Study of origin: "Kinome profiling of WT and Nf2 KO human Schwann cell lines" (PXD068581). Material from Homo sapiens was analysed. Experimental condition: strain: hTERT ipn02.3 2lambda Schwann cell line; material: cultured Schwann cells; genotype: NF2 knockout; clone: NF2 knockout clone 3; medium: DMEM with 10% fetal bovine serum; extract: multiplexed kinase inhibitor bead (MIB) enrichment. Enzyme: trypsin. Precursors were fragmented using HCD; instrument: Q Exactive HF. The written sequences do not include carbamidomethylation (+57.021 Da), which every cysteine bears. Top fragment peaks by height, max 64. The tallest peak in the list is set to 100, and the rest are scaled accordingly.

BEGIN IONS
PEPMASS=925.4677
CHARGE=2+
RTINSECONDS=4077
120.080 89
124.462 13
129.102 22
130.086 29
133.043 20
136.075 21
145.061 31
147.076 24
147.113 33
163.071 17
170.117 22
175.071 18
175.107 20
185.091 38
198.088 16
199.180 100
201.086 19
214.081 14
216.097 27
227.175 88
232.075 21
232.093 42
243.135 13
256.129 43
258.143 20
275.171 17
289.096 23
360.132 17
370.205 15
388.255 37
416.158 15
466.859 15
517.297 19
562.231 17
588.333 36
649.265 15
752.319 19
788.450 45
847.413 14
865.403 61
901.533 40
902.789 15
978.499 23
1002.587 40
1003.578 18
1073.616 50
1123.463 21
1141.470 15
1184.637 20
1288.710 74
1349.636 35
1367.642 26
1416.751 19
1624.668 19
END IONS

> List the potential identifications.
TTACQSQATLSLAEIQK - almost certain

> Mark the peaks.
| m/z | ion |
|---|---|
| 1288.710 | y12 |
| 1073.616 | y10 |
| 788.450 | y7 |
| 256.129 | b3-H2O |
| 901.533 | y8 |
| 1002.587 | y9 |
| 185.091 | b2-H2O |
| 388.255 | y3 |
| 588.333 | y5 |
| 147.113 | y1 |
| 130.086 | y1-NH3 |
| 129.102 | y1-H2O |
| 133.043 | imm C(cam) |
| 175.107 | a2 |
| 258.143 | y2-NH3 |
| 517.297 | y4 |
| 360.132 | ACQ internal |
| 562.231 | b5 |
| 275.171 | y2 |
| 416.158 | b4-H2O |
| 649.265 | b6 |

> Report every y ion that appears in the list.
y1, y2, y3, y4, y5, y7, y8, y9, y10 and y12.

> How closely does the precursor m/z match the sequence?
The m/z calculates to 925.4698, so the error is -2.3 ppm.

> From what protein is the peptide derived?
GRB10-interacting GYF protein 2 (GIGYF2, Q6Y7W6), residues 935 to 951.